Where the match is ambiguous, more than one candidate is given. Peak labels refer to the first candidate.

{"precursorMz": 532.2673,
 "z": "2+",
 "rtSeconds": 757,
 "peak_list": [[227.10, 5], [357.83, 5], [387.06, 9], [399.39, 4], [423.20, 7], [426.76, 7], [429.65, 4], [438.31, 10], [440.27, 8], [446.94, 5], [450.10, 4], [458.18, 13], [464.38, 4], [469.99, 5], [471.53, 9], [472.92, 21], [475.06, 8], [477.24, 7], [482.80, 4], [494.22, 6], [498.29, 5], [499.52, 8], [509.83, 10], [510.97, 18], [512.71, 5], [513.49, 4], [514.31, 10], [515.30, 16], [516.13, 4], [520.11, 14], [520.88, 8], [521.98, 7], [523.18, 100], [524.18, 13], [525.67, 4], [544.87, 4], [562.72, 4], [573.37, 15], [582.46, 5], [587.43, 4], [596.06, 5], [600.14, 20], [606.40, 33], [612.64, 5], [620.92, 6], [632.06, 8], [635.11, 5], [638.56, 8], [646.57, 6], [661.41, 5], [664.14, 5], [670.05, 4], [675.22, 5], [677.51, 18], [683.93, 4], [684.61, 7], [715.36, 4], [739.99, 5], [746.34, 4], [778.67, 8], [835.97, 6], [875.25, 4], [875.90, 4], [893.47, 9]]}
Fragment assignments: b4 (387.06) | y8-H2O 2+ (438.31) | b5-H2O (440.27) | b5 (458.18) | y4 (477.24) | parent-H2O 2+ (523.18) | b6 (587.43) | y5 (606.40) | y6 (677.51) | y7 (778.67) | y8 (893.47)
Plausible peptides:
1. GLDTAETQTK: almost certain
Modified residues: none
Calculated monoisotopic mass: 1062.5193 Da
Bond coverage: 5 of 9
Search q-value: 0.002
Protein: Trifunctional nucleotide phosphoesterase protein YfkN (yfkN, A0A136WB94)
Residues: 166-175
Protein's organism: Anaerotignum neopropionicum
Residues the ladder does not order: G1-L2, T7-K10

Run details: Species listed for the study: Acetobacterium wieringae and Anaerotignum neopropionicum DSM 3847. Sample details: strain: Acetobacterium wieringae strain JM + Anaerotignum neopropionicum DSM 3847; material: cell pellet; treatment: carbon monoxide with 20 mM acetate; medium: basal medium with 1 mM formate, 0.1 g/L yeast extract, 20 mM acetate, CO/N2/CO2 (50:30:20) headspace; time: day 15; extract: SDS lysate, in-gel trypsin digest; fraction: gel slice 1. Protease for the digest: trypsin. The spectra come from LTQ Orbitrap, and fragmentation was by CID. Fragment tolerance: 0.5 m/z.